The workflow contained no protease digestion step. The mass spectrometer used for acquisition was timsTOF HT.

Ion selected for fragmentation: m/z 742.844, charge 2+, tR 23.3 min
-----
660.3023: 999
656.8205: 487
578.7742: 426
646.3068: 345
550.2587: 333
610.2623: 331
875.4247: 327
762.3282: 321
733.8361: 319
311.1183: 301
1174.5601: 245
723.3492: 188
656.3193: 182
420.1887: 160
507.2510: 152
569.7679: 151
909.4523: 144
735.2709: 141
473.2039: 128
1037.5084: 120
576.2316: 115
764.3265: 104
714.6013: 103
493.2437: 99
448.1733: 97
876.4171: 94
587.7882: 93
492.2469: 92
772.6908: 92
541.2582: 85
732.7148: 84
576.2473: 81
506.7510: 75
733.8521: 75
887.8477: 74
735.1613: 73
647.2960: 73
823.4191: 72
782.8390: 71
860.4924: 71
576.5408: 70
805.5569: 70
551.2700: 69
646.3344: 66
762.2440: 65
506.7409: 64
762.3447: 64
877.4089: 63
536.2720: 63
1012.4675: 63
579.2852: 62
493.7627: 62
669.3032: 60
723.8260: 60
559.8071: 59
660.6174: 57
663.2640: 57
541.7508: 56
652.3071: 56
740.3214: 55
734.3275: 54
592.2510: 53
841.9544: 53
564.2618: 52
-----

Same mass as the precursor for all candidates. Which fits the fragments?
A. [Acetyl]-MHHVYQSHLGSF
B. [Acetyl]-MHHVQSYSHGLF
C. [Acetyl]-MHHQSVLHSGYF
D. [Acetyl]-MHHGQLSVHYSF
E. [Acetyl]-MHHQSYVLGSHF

C, sequence [Acetyl]-MHHQSVLHSGYF.

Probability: 99%
Interpreted peaks: {"b(2)": 311.1183, "a(3)": 420.1887, "b(3)": 448.1733, "y(4)": 473.2039, "b(8)++": 506.7409, "b(9)-H2O++": 541.2582, "b(9)-NH3++": 541.7508, "b(9)++": 550.2587, "b(10)-H2O++": 569.7679, "b(4)": 576.2316, "b(10)++": 578.7742, "y(10)++": 587.7882, "y(5)-H2O": 592.2510, "y(5)": 610.2623, "y(11)++": 656.3193, "b(11)++": 660.3023, "b(5)": 663.2640, "y(6)": 723.3492, "parent-H2O++": 733.8361, "parent-NH3++": 734.3275, "b(6)": 762.3282, "b(7)": 875.4247, "y(8)": 909.4523, "b(8)": 1012.4675, "y(9)": 1037.5084, "y(10)": 1174.5601}